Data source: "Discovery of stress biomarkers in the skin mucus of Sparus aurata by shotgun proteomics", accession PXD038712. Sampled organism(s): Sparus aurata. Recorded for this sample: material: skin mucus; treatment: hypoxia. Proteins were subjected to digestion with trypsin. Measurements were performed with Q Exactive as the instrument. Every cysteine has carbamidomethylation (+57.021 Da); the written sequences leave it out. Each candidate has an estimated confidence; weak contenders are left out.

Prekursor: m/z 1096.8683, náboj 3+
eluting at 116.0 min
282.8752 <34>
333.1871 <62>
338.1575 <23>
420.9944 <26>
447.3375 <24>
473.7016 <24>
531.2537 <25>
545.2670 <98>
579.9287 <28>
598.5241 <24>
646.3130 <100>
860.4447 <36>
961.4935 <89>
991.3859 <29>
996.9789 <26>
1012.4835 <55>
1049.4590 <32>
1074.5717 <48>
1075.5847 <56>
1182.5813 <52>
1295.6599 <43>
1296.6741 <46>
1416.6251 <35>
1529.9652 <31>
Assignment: TRSNPENNVGLITMANNCEVLTTLTPDTGR, probability 0.90
Modified residues: only the fixed ones; Precursor mass error: -1.3 ppm; Explained intensity: 60%; Organism: Sparus aurata; Precursor neutral mass: 3287.583 Da; Stretches of unproven order: T1-V9, G10-L11, T13-V20, T23-L24, P26-D27, T28-R30
Peak labels:
646.3130	y6
545.2670	y5
961.4935	y9
333.1871	y3
1012.4835	b9
1182.5813	b11
1074.5717	y10
1296.6741	b12 M+1
1295.6599	b12
860.4447	y8